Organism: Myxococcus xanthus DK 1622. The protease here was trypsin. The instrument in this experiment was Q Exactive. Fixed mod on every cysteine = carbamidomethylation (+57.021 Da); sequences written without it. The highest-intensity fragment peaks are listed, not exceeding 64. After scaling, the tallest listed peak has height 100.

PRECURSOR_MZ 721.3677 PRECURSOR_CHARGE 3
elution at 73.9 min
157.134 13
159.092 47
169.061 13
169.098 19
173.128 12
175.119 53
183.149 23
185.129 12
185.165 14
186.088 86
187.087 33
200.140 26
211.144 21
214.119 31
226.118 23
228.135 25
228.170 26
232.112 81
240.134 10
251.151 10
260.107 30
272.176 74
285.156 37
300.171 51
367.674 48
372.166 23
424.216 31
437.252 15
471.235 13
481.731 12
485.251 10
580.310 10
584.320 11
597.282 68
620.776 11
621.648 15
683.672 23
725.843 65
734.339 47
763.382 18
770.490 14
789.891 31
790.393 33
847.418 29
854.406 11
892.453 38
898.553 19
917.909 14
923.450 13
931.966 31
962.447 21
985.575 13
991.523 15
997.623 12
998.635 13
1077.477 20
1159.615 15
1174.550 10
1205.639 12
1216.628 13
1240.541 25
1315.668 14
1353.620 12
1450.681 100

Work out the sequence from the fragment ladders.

The precursor m/z of 721.3677 at charge 3+ translates to a neutral mass of 2161.081 Da.

y ions in order from the C-terminus, measured from water plus a proton (19.018):
y1 175.119: +156.101 = R
y3 437.252: +262.133 = a gap that may be V + Y (this step gives no order)
y4 597.282: +160.030 = C(+57.02)
y5 734.339: +137.057 = H
y6 847.418: +113.079 = L/I
y7 962.447: +115.029 = D
y8 1077.477: +115.030 = D
y9 1240.541: +163.064 = Y
y10 1353.620: +113.079 = L/I
y11 1450.681: +97.061 = P
Gap from the last y ion to MH+: 711.41 = an unread stretch

The b ions, taken from the N-terminus, build up from a proton (1.007):
b2 300.171: +299.164 = a gap that may be L/I + W (this step gives no order)
b4 485.251: +185.080 = a gap that may be A + N, or G + Q (this step gives no order)
b5 584.320: +99.069 = V
b? 1315.668: +731.348 = an unread stretch

The complement of y 1450.681 lies 128.09 from b 584.320: K

From these steps alone: [299.164][185.080]VKPLYDDLHC[262.133]R. Any L could be I.

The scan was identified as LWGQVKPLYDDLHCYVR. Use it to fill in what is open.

LW weighs 299.163, for the gap of 299.164.
GQ weighs 185.080, for the gap of 185.080.
YV weighs 262.132, for the gap of 262.133.
Calculated mass 2161.078 Da; observed 2161.081 Da.

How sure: near certain
Fragment assignments: y1 175.119; y3 437.252; y4 597.282; y5 734.339; y5 2+ 367.674; y6 847.418; y6 2+ 424.216; y7 962.447; y7 2+ 481.731; y8 1077.477; y9 1240.541; y9 2+ 620.776; y10 1353.620; y11 1450.681; y11 2+ 725.843; y12 2+ 789.891; y15 2+ 931.966; y15 3+ 621.648; y16 3+ 683.672; b2 300.171; b4 485.251; b5 584.320; b11 1315.668; y15-NH3 2+ 923.450; a2 272.176; internal PL-CO 183.149; internal GQ 186.088; internal QV-CO 200.140; internal PL 211.144; internal QV 228.135; internal VK 228.170; internal LH 251.151; internal GQV 285.156; internal WGQ 372.166; internal WGQV 471.235; immonium W 159.092; y12 2+ isotope 790.393